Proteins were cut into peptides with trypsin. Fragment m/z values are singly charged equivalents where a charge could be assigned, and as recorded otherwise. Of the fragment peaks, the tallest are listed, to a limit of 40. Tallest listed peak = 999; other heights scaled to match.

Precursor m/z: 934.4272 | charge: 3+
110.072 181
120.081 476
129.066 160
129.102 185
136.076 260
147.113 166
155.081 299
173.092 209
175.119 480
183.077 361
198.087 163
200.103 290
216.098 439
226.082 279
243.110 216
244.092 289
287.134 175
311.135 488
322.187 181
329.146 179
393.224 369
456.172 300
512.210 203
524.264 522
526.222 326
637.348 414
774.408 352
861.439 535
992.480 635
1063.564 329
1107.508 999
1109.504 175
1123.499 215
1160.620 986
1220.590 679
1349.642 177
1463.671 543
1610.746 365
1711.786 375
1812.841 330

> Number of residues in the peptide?
24 amino acid residues.

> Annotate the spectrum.
175.119 [y1 +R], 322.187 [y2 +F], 393.224 [y3 +A], 524.264 [y4 +M], 637.348 [y5 +I], 774.408 [y6 +H], 861.439 [y7 +S], 992.480 [y8 +M], 1107.508 [y9 +D], 1220.590 [y10 +I], 1349.642 [y11 +E], 1463.671 [y12 +N], 1610.746 [y13 +F], 1711.786 [y14 +T], 1812.841 [y15 +T], 329.146 [b3 +EAQ], 183.077 [b2-H2O], 311.135 [b3-H2O], 526.222 [b5-H2O], 173.092 [a2], 198.087 [internal-NT-H2O], 200.103 [internal-AQ], 216.098 [internal-NT], 226.082 [internal-NE-H2O], 243.110 [internal-QN], 244.092 [internal-NE], 287.134 [internal-TNA], 110.072 [immonium H], 120.081 [immonium F]

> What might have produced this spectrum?
EAQNTNAM[+15.9949]LTTFNEIDMSHIMAFR [99%]

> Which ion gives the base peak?
m/z 1107.508: y9, the last 9 residues (DMSHIMAFR), charge 1+.

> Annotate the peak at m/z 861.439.
m/z 861.439 represents y7, namely the last 7 residues (SHIMAFR), charge 1+.

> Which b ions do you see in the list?
b3.